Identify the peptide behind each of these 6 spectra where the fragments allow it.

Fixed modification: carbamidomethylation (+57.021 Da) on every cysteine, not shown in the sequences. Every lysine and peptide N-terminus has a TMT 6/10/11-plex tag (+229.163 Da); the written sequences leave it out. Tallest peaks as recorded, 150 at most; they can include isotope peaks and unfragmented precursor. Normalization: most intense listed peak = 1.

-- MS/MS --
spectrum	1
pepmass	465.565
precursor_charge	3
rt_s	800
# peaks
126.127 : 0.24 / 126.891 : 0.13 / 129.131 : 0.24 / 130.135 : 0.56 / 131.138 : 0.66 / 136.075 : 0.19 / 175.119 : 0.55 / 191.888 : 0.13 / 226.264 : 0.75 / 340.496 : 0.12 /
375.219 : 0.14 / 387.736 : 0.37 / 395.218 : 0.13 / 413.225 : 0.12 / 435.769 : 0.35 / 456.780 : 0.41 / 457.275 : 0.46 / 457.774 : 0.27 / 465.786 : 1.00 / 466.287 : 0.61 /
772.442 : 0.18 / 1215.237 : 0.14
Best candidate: unassigned

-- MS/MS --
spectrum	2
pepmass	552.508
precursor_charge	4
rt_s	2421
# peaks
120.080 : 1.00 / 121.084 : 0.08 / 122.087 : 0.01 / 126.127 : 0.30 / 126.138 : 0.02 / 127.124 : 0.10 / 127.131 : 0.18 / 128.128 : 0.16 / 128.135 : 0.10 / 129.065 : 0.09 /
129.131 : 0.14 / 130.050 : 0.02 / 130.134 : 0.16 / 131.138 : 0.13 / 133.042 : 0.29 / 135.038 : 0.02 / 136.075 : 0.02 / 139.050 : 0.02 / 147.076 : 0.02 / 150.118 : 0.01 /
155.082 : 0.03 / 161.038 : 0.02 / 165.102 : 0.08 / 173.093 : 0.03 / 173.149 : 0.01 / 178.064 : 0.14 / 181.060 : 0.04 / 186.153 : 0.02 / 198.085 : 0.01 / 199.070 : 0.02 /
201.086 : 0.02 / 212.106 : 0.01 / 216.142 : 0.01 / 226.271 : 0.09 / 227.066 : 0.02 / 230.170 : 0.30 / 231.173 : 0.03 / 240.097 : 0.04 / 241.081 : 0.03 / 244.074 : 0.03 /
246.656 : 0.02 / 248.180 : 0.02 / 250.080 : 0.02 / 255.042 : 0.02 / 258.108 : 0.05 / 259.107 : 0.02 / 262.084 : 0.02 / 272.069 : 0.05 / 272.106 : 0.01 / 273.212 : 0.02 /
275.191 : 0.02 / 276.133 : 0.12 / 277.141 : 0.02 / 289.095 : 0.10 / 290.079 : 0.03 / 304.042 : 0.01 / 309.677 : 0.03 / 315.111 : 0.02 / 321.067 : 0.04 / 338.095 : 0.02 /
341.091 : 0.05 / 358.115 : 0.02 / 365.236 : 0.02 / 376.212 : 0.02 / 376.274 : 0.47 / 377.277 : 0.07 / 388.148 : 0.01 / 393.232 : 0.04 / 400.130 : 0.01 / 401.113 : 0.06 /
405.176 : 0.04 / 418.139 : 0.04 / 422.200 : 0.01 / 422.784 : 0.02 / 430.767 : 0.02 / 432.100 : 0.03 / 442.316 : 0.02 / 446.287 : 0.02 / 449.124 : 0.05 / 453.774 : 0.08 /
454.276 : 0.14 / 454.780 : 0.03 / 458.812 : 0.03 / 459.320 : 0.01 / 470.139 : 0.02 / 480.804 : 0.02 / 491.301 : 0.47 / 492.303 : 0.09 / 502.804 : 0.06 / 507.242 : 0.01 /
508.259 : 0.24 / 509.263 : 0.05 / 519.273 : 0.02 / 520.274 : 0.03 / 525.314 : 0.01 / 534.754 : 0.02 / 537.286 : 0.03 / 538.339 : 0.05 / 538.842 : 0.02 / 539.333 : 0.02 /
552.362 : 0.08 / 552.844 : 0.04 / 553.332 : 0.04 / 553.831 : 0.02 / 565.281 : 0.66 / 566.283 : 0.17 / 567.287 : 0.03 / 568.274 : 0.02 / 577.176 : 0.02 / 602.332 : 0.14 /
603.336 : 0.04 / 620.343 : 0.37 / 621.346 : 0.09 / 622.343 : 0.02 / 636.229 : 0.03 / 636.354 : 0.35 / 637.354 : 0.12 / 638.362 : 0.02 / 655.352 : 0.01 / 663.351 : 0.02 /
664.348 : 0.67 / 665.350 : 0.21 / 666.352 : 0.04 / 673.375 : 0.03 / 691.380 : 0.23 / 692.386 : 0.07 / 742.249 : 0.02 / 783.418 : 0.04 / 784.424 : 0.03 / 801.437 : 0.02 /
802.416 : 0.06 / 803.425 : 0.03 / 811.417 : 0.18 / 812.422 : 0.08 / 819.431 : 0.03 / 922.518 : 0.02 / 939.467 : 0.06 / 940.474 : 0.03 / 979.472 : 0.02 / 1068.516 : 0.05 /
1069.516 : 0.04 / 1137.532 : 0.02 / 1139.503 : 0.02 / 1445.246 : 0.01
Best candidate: no peptide assigned

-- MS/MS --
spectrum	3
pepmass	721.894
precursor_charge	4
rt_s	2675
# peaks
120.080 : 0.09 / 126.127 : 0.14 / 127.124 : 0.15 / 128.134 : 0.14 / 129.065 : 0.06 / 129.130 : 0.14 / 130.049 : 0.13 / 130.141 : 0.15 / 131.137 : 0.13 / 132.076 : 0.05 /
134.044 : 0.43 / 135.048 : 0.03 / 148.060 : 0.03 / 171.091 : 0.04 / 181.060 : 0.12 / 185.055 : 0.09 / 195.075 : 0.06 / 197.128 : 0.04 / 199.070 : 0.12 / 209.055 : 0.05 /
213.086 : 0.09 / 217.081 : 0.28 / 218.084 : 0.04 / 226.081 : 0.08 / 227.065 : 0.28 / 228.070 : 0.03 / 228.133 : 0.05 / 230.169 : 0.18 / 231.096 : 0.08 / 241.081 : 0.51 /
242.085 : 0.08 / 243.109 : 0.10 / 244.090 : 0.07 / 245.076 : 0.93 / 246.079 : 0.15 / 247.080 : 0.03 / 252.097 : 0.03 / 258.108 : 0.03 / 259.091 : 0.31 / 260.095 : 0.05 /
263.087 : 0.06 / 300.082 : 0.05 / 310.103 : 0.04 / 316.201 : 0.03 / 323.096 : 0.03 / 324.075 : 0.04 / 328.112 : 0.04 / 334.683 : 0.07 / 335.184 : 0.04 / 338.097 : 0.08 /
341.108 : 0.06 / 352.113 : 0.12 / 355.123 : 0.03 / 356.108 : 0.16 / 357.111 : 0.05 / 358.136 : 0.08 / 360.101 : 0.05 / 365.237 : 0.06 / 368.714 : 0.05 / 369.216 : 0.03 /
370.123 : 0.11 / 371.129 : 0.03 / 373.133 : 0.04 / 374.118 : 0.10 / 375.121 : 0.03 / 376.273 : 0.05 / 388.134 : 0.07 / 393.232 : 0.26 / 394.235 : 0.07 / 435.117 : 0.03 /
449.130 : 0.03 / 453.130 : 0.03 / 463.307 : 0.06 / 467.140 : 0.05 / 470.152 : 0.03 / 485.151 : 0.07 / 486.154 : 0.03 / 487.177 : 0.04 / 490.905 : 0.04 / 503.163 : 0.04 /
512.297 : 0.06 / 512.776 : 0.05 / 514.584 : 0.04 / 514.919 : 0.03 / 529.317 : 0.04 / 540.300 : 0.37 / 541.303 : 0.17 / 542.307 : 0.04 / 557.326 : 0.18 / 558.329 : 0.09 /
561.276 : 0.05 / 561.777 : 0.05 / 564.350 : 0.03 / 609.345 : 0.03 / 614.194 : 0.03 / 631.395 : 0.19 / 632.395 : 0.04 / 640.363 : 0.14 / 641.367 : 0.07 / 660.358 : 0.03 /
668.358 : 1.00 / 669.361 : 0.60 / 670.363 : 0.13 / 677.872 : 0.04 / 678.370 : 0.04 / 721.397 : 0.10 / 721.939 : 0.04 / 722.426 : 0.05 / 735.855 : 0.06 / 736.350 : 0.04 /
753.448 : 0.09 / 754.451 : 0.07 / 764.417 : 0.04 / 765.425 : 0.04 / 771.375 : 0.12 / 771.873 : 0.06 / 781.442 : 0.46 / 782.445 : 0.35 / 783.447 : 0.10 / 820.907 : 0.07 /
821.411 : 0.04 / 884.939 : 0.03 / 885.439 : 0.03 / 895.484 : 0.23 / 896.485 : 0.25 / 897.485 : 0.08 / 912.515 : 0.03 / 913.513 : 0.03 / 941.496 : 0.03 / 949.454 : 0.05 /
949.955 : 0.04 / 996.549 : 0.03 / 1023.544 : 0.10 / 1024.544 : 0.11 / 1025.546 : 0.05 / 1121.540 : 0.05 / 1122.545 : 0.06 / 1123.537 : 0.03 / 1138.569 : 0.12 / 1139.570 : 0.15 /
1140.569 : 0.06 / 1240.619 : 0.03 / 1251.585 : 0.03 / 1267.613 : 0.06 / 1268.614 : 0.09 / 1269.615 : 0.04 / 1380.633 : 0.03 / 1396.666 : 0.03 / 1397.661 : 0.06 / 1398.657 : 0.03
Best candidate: unknown

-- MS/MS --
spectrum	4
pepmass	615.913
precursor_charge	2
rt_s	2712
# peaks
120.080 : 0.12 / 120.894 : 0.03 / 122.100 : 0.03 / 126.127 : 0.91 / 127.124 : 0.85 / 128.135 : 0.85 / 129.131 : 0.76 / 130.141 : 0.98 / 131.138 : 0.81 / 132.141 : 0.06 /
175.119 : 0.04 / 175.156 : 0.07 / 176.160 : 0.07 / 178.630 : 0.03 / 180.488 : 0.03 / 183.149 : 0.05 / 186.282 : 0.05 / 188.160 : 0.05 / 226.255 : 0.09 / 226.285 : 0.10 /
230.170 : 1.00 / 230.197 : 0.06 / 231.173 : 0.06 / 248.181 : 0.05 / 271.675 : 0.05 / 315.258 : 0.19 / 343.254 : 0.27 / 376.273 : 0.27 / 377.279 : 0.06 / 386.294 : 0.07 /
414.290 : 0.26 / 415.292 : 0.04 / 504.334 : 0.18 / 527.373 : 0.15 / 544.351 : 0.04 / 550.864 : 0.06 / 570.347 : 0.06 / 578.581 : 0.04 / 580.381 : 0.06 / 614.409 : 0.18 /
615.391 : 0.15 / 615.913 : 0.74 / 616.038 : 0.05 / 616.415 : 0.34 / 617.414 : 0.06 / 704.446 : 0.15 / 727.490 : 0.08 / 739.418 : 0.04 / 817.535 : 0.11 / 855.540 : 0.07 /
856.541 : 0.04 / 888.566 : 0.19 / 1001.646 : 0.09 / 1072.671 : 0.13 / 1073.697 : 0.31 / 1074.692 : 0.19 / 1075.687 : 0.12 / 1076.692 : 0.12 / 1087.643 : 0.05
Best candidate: IALSIQK
Estimated confidence: moderate
Competing matches: none found
Labelled peaks:
126.13 → reporter ion
127.12 → reporter ion
128.14 → reporter ion
129.13 → reporter ion
130.14 → reporter ion
131.14 → reporter ion
132.14 → reporter ion+i
230.17 → cleaved tag
231.17 → cleaved tag+i
315.26 → a1
343.25 → b1
376.27 → y1
377.28 → y1+i
386.29 → a2
414.29 → b2
415.29 → b2+i
504.33 → y2
527.37 → b3
615.91 → prec²⁺
616.42 → prec²⁺+i
704.45 → y4
727.49 → b5
817.54 → y5
855.54 → b6
856.54 → b6+i
888.57 → y6

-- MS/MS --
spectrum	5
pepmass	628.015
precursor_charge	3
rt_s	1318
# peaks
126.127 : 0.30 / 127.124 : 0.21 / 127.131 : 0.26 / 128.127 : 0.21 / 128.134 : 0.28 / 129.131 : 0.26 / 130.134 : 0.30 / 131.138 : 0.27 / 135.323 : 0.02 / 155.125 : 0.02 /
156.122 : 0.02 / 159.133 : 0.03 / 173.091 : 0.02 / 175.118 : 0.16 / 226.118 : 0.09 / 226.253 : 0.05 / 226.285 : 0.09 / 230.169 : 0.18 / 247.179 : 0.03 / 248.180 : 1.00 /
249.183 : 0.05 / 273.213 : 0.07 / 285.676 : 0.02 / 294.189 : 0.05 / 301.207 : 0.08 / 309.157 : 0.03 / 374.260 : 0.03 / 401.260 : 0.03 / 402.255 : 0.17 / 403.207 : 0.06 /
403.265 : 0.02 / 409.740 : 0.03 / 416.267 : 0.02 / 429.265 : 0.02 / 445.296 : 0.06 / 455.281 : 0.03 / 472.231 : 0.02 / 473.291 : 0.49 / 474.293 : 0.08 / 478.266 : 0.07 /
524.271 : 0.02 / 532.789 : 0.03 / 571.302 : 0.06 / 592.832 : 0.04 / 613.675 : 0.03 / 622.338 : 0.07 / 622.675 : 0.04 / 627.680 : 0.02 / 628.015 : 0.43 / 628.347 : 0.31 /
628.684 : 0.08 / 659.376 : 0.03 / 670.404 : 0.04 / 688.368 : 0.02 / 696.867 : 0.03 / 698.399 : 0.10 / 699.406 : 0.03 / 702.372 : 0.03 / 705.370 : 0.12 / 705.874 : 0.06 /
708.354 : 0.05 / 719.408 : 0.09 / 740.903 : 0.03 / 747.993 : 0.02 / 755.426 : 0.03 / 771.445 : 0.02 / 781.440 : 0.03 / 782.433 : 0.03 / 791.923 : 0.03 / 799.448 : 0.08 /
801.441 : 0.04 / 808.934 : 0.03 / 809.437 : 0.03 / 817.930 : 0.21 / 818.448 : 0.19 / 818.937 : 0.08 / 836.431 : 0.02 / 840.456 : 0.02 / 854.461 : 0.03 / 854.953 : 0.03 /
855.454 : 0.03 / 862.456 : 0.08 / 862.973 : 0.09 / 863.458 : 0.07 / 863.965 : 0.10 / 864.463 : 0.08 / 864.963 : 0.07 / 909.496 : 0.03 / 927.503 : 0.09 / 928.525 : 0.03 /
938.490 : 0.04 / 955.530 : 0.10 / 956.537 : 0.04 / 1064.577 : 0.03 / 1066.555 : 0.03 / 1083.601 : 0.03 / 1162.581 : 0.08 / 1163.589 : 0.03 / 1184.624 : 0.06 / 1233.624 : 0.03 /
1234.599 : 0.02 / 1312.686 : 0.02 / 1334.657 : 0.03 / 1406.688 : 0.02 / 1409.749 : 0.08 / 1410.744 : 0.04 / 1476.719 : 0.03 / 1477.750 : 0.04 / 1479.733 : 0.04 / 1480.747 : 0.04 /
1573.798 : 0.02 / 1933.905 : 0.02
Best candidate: unassigned

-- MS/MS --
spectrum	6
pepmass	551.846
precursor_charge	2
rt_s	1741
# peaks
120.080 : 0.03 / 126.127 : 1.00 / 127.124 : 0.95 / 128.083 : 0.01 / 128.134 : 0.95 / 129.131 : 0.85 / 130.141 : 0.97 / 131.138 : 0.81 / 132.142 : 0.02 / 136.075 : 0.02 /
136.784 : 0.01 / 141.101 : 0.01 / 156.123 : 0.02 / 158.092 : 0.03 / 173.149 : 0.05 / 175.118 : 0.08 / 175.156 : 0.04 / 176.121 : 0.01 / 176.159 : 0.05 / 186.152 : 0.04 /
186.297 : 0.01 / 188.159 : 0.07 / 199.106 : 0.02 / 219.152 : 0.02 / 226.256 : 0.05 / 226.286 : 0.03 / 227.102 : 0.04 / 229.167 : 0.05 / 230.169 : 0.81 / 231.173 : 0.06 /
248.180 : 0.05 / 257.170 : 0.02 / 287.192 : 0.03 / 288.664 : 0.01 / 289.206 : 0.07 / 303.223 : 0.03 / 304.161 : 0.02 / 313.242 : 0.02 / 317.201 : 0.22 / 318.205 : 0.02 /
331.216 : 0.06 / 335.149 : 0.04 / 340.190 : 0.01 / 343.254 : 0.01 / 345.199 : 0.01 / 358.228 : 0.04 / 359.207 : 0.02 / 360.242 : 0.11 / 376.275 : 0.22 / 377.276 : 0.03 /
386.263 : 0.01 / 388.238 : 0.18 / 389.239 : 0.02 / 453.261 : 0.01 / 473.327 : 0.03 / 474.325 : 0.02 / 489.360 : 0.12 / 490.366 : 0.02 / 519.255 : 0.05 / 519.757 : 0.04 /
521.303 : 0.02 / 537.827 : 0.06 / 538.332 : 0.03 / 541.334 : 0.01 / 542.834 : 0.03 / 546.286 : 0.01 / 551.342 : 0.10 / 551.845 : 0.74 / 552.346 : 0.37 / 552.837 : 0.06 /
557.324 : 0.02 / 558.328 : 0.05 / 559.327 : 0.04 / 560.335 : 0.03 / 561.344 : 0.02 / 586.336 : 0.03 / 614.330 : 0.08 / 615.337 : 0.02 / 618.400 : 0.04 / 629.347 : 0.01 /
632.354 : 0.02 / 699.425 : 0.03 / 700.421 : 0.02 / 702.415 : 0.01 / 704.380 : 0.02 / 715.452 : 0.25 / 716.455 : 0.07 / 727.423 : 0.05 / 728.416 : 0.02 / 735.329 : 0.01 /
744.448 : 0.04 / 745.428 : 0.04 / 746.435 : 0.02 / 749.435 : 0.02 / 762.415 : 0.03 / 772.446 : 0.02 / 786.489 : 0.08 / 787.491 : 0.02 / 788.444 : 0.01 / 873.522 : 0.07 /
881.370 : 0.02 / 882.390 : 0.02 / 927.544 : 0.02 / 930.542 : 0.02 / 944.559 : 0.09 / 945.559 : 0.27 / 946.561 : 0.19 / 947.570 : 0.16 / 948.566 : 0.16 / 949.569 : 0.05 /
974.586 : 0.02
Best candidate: unassigned

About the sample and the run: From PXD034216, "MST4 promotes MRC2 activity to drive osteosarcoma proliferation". The sample analysed here came from Homo sapiens. Experimental condition: strain: SaOS-2; material: osteosarcoma cells; tmt mix: MST4 overexpression and empty vector control, three replicates each. The peptides come from proteins digested with trypsin. Fragment spectra were generated by HCD and measured on Orbitrap Fusion.